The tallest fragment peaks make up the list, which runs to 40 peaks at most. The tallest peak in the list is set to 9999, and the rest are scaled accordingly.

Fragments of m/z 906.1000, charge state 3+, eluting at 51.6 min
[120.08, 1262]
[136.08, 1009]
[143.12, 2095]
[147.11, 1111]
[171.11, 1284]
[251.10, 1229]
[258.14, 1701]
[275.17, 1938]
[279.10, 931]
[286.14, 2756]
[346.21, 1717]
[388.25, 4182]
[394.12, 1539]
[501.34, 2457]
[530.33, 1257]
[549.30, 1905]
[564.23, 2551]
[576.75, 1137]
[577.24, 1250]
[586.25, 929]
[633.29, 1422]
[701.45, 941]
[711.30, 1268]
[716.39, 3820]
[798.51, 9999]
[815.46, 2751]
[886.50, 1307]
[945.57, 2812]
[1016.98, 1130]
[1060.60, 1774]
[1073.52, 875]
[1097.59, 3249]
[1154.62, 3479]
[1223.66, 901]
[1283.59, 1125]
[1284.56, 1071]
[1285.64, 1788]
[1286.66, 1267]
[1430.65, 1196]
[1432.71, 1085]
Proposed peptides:
1. ANSASSHNWNTLFMGPNAVADAIAQK selected as M+1 (confidence 70%)
2. AN[Deamidated]SASSHNWNTLFMGPNAVADAIAQK (confidence 10%)
Deamidation and a 13C precursor both add about 1 Da.
Peak identities under the best match:
imm. F	120.08
int. AV-CO	143.12
y1	147.11
int. AV	171.11
y2-NH3	258.14
y2	275.17
int. VAD	286.14
y3	346.21
y5	530.33
y11 2+	549.30
b11-H2O 2+	576.75
b11-NH3 2+	577.24
b12-H2O 2+	633.29
y7	716.39
y8	815.46
y9	886.50
y11	1097.59
y12	1154.62
b13	1430.65
y14	1432.71

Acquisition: Origin (species): Homo sapiens. Protease used: trypsin. Which fragmentation method? HCD.